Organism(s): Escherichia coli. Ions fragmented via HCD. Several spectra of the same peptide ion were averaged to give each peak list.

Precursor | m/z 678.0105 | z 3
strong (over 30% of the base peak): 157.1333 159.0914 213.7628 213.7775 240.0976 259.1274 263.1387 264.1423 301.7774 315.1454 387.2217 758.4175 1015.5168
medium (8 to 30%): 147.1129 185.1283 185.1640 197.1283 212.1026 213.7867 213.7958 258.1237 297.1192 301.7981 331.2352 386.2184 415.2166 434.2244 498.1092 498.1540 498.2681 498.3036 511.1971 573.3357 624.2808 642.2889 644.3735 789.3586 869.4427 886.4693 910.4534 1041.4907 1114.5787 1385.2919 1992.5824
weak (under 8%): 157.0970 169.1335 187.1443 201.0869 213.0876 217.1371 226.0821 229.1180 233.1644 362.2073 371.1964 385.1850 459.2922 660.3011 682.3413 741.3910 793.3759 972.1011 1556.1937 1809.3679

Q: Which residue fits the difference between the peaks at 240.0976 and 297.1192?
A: Subtraction gives 57.0216, which matches the residue mass of glycine (G) (57.0215).

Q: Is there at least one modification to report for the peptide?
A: Yes, as follows: cyclisation to pyroglutamate on E1 and oxidation on M4.

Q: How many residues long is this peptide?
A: 18 amino acid residues.

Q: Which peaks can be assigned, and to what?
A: 758.4175 (y7), 240.0976 (b2), 1015.5168 (y9), 297.1192 (b3), 147.1129 (y1), 573.3357 (y5), 331.2352 (y3), 1114.5787 (y10), 869.4427 (y8-NH3), 644.3735 (y6), 886.4693 (y8), 212.1026 (a2), 371.1964 (y7-NH3²⁺), 459.2922 (y4), 362.2073 (internal-TIF), 741.3910 (y7-NH3), 385.1850 (internal-ANQA)

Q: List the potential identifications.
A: E(-18.01)QGM(+15.99)TIFLVEQNANQALK (prob. 99%)